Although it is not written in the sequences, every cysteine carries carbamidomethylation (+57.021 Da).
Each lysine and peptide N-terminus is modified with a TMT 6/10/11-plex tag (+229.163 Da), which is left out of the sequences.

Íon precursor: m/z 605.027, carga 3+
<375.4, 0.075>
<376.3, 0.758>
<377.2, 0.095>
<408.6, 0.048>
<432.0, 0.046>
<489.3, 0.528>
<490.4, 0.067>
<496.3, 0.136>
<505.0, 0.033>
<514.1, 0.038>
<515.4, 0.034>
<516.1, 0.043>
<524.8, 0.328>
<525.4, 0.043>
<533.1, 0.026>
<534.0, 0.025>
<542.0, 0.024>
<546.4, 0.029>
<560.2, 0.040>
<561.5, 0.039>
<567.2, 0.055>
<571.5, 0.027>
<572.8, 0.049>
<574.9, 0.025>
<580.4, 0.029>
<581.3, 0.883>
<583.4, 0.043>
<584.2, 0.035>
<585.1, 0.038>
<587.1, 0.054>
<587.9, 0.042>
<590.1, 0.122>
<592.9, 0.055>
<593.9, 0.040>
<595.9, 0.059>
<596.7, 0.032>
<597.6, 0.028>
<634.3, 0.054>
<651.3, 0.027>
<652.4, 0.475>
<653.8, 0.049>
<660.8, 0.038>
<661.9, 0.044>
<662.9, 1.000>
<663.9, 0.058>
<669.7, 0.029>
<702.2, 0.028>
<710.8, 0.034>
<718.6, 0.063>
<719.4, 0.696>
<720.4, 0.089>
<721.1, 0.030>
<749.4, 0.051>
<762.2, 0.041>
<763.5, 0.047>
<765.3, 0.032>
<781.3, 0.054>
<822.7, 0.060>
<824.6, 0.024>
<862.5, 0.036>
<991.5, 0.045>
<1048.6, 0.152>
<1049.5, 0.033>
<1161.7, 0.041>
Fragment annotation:
y1	376.3
y1 M+1	377.2
y2	489.3
y2 M+1	490.4
b7 2+	496.3
b8 2+	524.8
b9 2+	581.3
y3	652.4
b10 2+	662.9
b11 2+	719.4
b5	749.4
b6	862.5
b7	991.5
b8	1048.6
b8 M+1	1049.5
b9	1161.7
Shortlist:
1. GAFPFIEGLYLK (prob. 0.99)
Modified residues: only the fixed ones
Chemical formula: C84[13C]8H139N15[15N]2O20
Intensity explained: 72%
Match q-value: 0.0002
Order not shown by the fragments: G1-F5

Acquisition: The sample was taken from Paratrimastix pyriformis. Sample details: material: cells; tmt channels: differential centrifugation subcellular fractions (LOPIT). Enzyme used for proteolysis: trypsin. Which instrument and fragmentation? Orbitrap Fusion and CID. Fragment tolerance: 0.5 m/z.